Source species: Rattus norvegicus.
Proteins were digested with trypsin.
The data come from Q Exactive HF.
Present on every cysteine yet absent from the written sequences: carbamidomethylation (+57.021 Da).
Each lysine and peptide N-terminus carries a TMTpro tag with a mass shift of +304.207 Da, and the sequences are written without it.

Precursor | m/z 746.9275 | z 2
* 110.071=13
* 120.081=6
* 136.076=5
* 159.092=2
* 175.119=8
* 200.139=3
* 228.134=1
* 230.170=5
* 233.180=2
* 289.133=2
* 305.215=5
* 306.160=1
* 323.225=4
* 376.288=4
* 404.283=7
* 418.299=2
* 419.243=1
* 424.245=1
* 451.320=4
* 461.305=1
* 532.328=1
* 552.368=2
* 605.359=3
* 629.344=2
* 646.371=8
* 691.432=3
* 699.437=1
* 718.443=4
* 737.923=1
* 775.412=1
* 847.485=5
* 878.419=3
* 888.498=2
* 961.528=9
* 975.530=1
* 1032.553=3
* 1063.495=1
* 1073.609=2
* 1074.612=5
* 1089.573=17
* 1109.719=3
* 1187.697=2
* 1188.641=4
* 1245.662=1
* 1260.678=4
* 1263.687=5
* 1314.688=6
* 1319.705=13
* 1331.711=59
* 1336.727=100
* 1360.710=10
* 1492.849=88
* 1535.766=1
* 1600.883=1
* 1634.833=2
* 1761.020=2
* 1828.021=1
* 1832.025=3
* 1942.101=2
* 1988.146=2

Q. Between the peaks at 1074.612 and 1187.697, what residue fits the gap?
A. The difference is 113.085, which corresponds to leucine or isoleucine (L/I), residue mass 113.084.

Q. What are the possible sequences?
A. VGGSIENLLMR
Chance of being right: 99%
Next best: nothing close

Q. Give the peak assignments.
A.
175.119 → y1
306.160 → y2
419.243 → y3
532.328 → y4
646.371 → y5
775.412 → y6
888.498 → y7
975.530 → y8
1032.553 → y9
1089.573 → y10
404.283 → b1
461.305 → b2
605.359 → b4
718.443 → b5
847.485 → b6
961.528 → b7
1074.612 → b8
1187.697 → b9
289.133 → y2-NH3
629.344 → y5-NH3
376.288 → a1
737.923 → p-H2O 2+
1492.849 → p
305.215 → whole tag

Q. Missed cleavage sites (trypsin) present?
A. Zero.

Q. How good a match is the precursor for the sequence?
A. From the calculated m/z, 746.9275, an error of 0.0 ppm follows.

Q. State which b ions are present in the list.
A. b1, b2, b4, b5, b6, b7, b8 and b9.